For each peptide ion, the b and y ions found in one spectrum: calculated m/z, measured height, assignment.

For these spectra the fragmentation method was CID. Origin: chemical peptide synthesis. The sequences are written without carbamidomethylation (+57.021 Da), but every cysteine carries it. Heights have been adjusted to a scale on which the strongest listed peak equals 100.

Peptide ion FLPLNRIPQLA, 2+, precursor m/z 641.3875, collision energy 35
261.160  2 [b2]
428.250  26 [y4]
471.297  2 [b4]
511.311  100 [y9++]
540.322  8 [b9++]
541.334  3 [y5]
567.853  2 [y10++]
585.340  1 [b5]
596.864  18 [b10++]
697.436  2 [y6]
741.441  3 [b6]
811.478  4 [y7]
854.525  35 [b7]
924.562  1 [y8]
1021.615  10 [y9]
1079.636  1 [b9]

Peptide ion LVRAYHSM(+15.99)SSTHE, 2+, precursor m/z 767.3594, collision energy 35
285.119  26 [y2]
369.261  25 [b3]
370.714  16 [b6++]
386.167  19 [y3]
440.298  6 [b4]
473.199  6 [y4]
560.231  29 [y5]
603.361  6 [b5]
625.303  9 [b11++]
693.833  69 [b12++]
707.266  19 [y6]
740.420  100 [b6]
794.299  26 [y7]
827.452  13 [b7]
931.357  16 [y8]
1061.520  3 [b9]
1165.458  28 [y10]
1249.599  15 [b11]

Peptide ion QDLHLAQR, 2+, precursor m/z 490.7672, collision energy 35
175.119  46 [y1]
244.093  22 [b2]
303.178  26 [y2]
304.164  11 [b5++]
312.682  46 [y5++]
339.682  9 [b6++]
357.177  26 [b3]
369.224  96 [y6++]
374.215  91 [y3]
403.711  2 [b7++]
426.738  28 [y7++]
487.299  11 [y4]
607.320  28 [b5]
624.358  100 [y5]
678.357  13 [b6]
737.442  46 [y6]
806.416  11 [b7]
852.469  2 [y7]

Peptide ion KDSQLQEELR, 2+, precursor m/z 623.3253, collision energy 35
244.129  10 [b2]
288.203  70 [y2]
331.161  4 [b3]
337.677  1 [y5++]
394.219  1 [y6++]
417.246  22 [y3]
459.220  3 [b4]
501.764  1 [y8++]
536.269  1 [b9++]
546.288  30 [y4]
559.278  3 [y9++]
572.304  10 [b5]
674.347  58 [y5]
700.362  9 [b6]
787.431  55 [y6]
829.405  13 [b7]
915.489  19 [y7]
958.448  65 [b8]
1002.521  84 [y8]
1071.532  13 [b9]
1117.548  100 [y9]

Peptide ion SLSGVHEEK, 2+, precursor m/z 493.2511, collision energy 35
147.113  1 [y1]
201.123  15 [b2]
276.155  11 [y2]
288.155  7 [b3]
345.177  2 [b4]
349.677  2 [y6++]
355.677  1 [b7++]
393.193  72 [y7++]
405.198  7 [y3]
444.245  5 [b5]
449.735  7 [y8++]
542.257  20 [y4]
581.304  7 [b6]
641.325  4 [y5]
698.347  22 [y6]
710.347  24 [b7]
785.379  100 [y7]
839.389  11 [b8]

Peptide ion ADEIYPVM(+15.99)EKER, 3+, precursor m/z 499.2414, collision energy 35
187.071  6 [b2]
316.114  7 [b3]
429.198  10 [b4]
452.731  24 [y7++]
534.263  100 [y8++]
590.805  17 [y9++]
592.261  3 [b5]
655.326  41 [y10++]
712.840  5 [y11++]

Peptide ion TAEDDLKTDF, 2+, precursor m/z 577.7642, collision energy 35
166.086  5 [y1]
173.092  13 [b2]
281.113  8 [y2]
302.135  11 [b3]
382.161  11 [y3]
387.187  3 [b7++]
417.162  8 [b4]
427.201  5 [y7++]
491.722  16 [y8++]
495.225  47 [b9++]
510.256  45 [y4]
527.240  16 [y9++]
532.189  26 [b5]
623.340  26 [y5]
645.273  24 [b6]
738.367  26 [y6]
773.368  21 [b7]
853.394  47 [y7]
874.415  13 [b8]
982.436  100 [y8]
989.442  42 [b9]
1053.474  3 [y9]

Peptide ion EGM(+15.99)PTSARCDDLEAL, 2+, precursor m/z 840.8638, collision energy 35
332.182  3 [y3]
334.107  7 [b3]
445.266  2 [y4]
496.229  8 [y8++]
532.207  2 [b5]
618.735  3 [b11++]
619.239  3 [b6]
674.314  15 [y12++]
675.320  19 [y6]
690.276  4 [b7]
739.798  100 [b13++]
747.832  12 [y13++]
775.317  87 [b14++]
776.343  65 [y14++]
991.451  10 [y8]
1006.408  2 [b9]
1062.488  6 [y9]
1121.435  7 [b10]
1149.521  12 [y10]
1236.462  9 [b11]
1250.568  1 [y11]
1347.621  32 [y12]
1349.546  20 [b12]
1478.589  3 [b13]

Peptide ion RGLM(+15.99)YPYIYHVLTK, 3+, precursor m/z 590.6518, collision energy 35
230.660  3 [y4++]
237.628  2 [b4++]
248.160  7 [y2]
299.190  5 [y5++]
319.160  7 [b5++]
327.214  3 [b3]
361.245  12 [y3]
367.686  37 [b6++]
380.721  25 [y6++]
437.263  17 [y7++]
449.218  14 [b7++]
460.313  27 [y4]
474.249  29 [b4]
505.760  27 [b8++]
518.795  8 [y8++]
567.321  66 [y9++]
597.372  27 [y5]
637.313  69 [b5]
648.853  19 [y10++]
655.821  17 [b10++]
705.355  39 [b11++]
722.371  7 [y11++]
734.365  5 [b6]
760.435  100 [y6]
761.897  58 [b12++]
778.913  3 [y12++]
807.423  7 [y13++]
812.421  29 [b13++]
873.519  47 [y7]
897.429  88 [b7]
1010.513  20 [b8]
1036.583  14 [y8]
1133.635  8 [y9]
1173.576  5 [b9]

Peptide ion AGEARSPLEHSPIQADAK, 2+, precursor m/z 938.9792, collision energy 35
329.146  2 [b4]
333.177  3 [y3]
404.214  5 [y4]
456.233  1 [b9++]
485.247  2 [b5]
532.273  5 [y5]
568.278  4 [b11++]
572.279  5 [b6]
604.817  2 [y11++]
616.805  2 [b12++]
645.357  1 [y6]
653.344  1 [y12++]
669.331  2 [b7]
673.347  6 [b13++]
696.859  2 [y13++]
737.376  5 [b14++]
742.409  27 [y7]
772.894  7 [b15++]
774.910  3 [y14++]
782.416  13 [b8]
810.429  34 [y15++]
829.441  20 [y8]
830.408  100 [b16++]
865.926  26 [b17++]
874.950  37 [y16++]
903.461  7 [y17++]
911.458  32 [b9]
966.500  15 [y9]
1048.517  27 [b10]
1095.543  4 [y10]
1135.549  28 [b11]
1305.680  5 [y12]
1345.686  7 [b13]
1392.712  8 [y13]
1473.745  5 [b14]
1544.782  5 [b15]
1659.808  11 [b16]
1730.846  2 [b17]